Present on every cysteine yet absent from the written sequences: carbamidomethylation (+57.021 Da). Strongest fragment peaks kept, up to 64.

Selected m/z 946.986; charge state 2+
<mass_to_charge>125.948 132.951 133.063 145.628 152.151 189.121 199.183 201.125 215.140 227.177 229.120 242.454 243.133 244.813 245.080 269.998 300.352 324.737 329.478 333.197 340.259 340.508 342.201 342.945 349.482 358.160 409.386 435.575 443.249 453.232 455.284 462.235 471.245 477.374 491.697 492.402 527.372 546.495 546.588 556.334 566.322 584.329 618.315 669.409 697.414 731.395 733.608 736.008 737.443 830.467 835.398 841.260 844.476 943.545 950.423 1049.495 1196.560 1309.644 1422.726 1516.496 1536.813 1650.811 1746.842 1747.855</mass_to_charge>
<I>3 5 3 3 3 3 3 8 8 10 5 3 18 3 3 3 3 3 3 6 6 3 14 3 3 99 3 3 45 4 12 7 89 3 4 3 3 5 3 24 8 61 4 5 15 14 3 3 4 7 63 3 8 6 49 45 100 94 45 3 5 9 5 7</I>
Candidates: {"LEDIIIFVDPFEEWK": "99%"}
Formula: C92H133N17O26 | Monoisotopic mass: 1891.9608 Da | Matched intensity: 85% | Bonds covered: 10 of 14 | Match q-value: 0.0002 | Protein match: Peptidyl-prolyl cis-trans isomerase cyp8 (cyp8, Q09928) | Position in protein: 423-437 | Taxon: Schizosaccharomyces pombe | Order taken from the database: L1-E2, P10-E12, E13-W14
Fragment matches:
  201.125 DI-CO internal
  215.140 a2
  227.177 II internal
  229.120 DI internal
  243.133 b2
  340.259 III internal
  342.201 DII internal
  358.160 b3
  443.249 a4
  453.232 b4-H2O
  455.284 DIII internal
  462.235 y3
  471.245 b4
  556.334 a5
  566.322 b5-H2O
  584.329 b5
  697.414 b6
  835.398 y6
  844.476 b7
  943.545 b8
  950.423 y7
  1049.495 y8
  1196.560 y9
  1309.644 y10
  1422.726 y11
  1746.842 b14
  1747.855 b14 iso1

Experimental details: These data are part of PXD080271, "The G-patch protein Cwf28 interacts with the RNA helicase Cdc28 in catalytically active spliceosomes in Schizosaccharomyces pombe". Source species: Schizosaccharomyces pombe. The sample: strain: h- cwf28-TAP::KanMX4; genotype: Cwf28 C-terminally TAP-tagged; material: tandem affinity purification eluate from cells; treatment: bait: Cwf28-TAP; medium: YE + 5S, 32 °C; extract: tandem affinity purification, tryptic digest. The digestion used trypsin. Fragmentation by HCD; spectra measured on LTQ Orbitrap Elite.